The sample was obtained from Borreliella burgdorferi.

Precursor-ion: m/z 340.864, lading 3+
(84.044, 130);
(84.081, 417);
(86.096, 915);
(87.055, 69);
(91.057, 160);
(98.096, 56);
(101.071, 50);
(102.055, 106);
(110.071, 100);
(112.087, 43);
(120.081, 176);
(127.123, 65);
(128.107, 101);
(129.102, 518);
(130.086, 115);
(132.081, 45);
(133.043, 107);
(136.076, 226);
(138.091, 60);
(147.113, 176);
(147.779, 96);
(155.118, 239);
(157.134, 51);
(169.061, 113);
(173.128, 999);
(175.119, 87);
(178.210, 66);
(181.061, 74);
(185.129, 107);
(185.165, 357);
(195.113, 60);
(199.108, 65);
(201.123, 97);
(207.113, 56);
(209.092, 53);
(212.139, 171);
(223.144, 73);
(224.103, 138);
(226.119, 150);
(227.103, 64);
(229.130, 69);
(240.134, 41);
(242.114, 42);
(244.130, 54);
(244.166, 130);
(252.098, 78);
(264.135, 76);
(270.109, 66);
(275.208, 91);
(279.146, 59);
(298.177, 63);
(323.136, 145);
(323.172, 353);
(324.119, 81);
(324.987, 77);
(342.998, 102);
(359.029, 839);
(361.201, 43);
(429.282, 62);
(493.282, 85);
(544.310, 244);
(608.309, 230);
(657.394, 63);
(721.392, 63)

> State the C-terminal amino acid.
K, that is, lysine.

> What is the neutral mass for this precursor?
First m/z − 1.00728, then × 3: 1019.570 Da.

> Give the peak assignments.
y1 +K (147.113) | y2 +K (275.208) | y4 +AM[+15.9949] (493.282) | y5 +D (608.309) | y6 +I (721.392) | y6++ (361.201) | b2 +SI (201.123) | y1-H2O (129.102) | y1-NH3 (130.086) | y4-CH4SO (429.282) | y5-CH4SO (544.310) | y6-CH4SO (657.394) | a2 (173.128) | immonium K-NH3 (84.081) | immonium L/I (86.096)

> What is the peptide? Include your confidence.
- SIVIDAM[+15.9949]KK [confident, 99%]

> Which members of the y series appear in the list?
y1, y2, y4, y5 and y6.